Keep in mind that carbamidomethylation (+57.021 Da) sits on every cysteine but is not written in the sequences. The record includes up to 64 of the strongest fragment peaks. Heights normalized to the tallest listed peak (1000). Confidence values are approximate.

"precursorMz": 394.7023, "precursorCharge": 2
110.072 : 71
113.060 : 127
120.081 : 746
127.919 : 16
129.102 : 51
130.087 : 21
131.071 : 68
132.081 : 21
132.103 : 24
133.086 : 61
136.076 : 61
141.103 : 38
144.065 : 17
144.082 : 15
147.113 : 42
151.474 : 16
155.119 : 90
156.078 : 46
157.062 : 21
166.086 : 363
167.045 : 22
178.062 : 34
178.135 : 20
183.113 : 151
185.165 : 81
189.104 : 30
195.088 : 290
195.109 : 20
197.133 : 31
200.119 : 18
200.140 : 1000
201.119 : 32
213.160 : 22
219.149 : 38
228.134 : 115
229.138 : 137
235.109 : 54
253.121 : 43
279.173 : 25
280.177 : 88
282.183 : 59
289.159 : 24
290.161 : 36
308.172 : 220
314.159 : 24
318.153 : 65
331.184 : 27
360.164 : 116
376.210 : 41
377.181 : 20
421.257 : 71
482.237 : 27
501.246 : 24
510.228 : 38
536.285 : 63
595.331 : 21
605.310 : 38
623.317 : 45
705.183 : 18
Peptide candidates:
- GHLLDSF, 98%
Modifications: none; Formula: C36H53N9O11; Calculated monoisotopic mass: 787.3865 Da; Intensity explained: 41%; Organism: Danio rerio; Measured neutral mass: 787.390 Da; Termini: one end was not made by the enzyme; Order not shown by the fragments: G1-H2
Identified fragments:
110.072 : 71 immonium H
113.060 : 127 ?
120.081 : 746 immonium F
127.919 : 16 ?
129.102 : 51 ?
130.087 : 21 ?
131.071 : 68 ?
132.081 : 21 ?
132.103 : 24 ?
133.086 : 61 ?
136.076 : 61 ?
141.103 : 38 ?
144.065 : 17 ?
144.082 : 15 ?
147.113 : 42 ?
151.474 : 16 ?
155.119 : 90 ?
156.078 : 46 ?
157.062 : 21 ?
166.086 : 363 y1
167.045 : 22 ?
178.062 : 34 ?
178.135 : 20 ?
183.113 : 151 ?
185.165 : 81 ?
189.104 : 30 ?
195.088 : 290 b2
195.109 : 20 ?
197.133 : 31 ?
200.119 : 18 ?
200.140 : 1000 ?
201.119 : 32 ?
213.160 : 22 ?
219.149 : 38 ?
228.134 : 115 ?
229.138 : 137 ?
235.109 : 54 y2-H2O
253.121 : 43 y2
279.173 : 25 ?
280.177 : 88 a3
282.183 : 59 ?
289.159 : 24 ?
290.161 : 36 b3-H2O
308.172 : 220 b3
314.159 : 24 ?
318.153 : 65 ?
331.184 : 27 ?
360.164 : 116 ?
376.210 : 41 ?
377.181 : 20 ?
421.257 : 71 b4
482.237 : 27 ?
501.246 : 24 ?
510.228 : 38 ?
536.285 : 63 b5
595.331 : 21 ?
605.310 : 38 b6-H2O
623.317 : 45 b6
705.183 : 18 ?

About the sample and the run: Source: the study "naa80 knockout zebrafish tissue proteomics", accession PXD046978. The sample is from Danio rerio. Zebrafish carrying CRISPR knockout alleles of naa80, the actin N-terminal acetyltransferase, were used to test whether Naa80 acetylates actins in vivo. Skeletal muscle, heart and gut from wild-type, heterozygous and homozygous (two allele) adult fish were analysed by shotgun proteomics to read actin N-terminal acetylation status. The sample: material: gut; genotype: wild type. Protein digestion was performed with trypsin. Mass spectrometer: Orbitrap Exploris 480. Fragmentation method: HCD.